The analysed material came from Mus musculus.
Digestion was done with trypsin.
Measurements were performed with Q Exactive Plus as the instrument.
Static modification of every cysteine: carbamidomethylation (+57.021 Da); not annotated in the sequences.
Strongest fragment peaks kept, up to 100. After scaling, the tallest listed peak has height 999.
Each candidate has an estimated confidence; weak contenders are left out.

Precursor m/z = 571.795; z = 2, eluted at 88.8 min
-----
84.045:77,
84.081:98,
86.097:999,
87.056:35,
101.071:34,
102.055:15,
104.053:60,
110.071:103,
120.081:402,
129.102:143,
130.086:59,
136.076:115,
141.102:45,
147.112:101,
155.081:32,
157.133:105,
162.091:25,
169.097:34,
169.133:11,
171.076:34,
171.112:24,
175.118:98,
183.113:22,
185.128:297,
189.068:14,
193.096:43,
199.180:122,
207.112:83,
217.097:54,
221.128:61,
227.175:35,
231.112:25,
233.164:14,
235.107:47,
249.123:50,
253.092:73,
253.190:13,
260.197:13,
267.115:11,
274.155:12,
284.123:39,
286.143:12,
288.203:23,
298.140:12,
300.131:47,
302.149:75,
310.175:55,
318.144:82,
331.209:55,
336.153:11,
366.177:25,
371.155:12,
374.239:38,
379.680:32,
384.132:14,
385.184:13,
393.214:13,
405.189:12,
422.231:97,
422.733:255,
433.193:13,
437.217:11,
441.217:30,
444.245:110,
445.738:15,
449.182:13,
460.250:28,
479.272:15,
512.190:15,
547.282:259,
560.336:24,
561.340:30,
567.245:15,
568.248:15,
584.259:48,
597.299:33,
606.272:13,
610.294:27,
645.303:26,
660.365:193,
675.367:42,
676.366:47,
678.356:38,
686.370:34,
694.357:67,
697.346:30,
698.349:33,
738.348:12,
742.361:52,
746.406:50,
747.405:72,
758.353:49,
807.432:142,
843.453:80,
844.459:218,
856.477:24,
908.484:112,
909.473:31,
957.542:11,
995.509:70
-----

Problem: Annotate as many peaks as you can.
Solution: 84.045 immonium E-H2O; 86.097 immonium L/I; 102.055 immonium E; 120.081 immonium F; 175.118 y1+; 207.112 a2+; 217.097 b2-H2O+; 235.107 b2+; 318.144 b3-H2O+; 331.209 y3+; 336.153 b3+; 445.738 y8-H2O++; 460.250 y4+; 547.282 y5+; 660.365 y6+; 807.432 y7+; 908.484 y8+; 995.509 y9+

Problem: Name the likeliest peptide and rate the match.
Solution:
#1 FSTFISEGVR - high, 99%
Looks chimeric with: LALPADSVNIK/2 at m/z 570.83, with 147.112 y1+; 185.128 b2+; 260.197 y2+; 374.239 y3+; 560.336 y5+; 675.367 y6+; 746.406 y7+; 843.453 y8+